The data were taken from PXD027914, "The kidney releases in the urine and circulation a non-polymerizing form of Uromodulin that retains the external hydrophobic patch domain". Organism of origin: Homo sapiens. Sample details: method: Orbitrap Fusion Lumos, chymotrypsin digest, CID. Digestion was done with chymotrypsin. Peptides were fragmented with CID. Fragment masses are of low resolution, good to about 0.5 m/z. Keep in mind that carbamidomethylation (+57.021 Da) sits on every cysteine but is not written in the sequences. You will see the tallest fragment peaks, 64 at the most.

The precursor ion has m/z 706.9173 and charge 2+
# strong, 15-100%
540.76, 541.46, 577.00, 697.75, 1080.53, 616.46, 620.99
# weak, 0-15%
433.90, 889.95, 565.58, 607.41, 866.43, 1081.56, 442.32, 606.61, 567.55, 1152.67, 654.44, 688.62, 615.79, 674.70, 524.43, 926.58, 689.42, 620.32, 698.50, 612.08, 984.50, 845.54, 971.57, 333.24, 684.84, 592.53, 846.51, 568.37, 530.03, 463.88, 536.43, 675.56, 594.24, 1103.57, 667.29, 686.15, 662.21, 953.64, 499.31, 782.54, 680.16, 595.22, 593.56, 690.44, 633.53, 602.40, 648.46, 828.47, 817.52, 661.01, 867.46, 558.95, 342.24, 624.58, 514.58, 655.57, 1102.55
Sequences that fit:
1. FLPEGSKLVPVAR - 99%
PTMs: none
Chemical formula: C66H109N17O17
Calculated monoisotopic mass: 1411.8187 Da
Explained intensity: 38%
Backbone bonds with an ion: 6 of 12
Protein's organism: Homo sapiens
Neutral mass: 1411.820 Da
Cleavage: one end was not made by the enzyme
Residues the ladder does not order: F1-L2, P3-E4, G5-S6, P10-R13
Interpreted peaks: y4 442.32, y5 541.46, y6 654.44, y7 782.54, y9 926.58, y11 1152.67, y11^2+ 577.00, b9 971.57, b9-18 953.64, prec-18^2+ 697.75, y6 isotope 655.57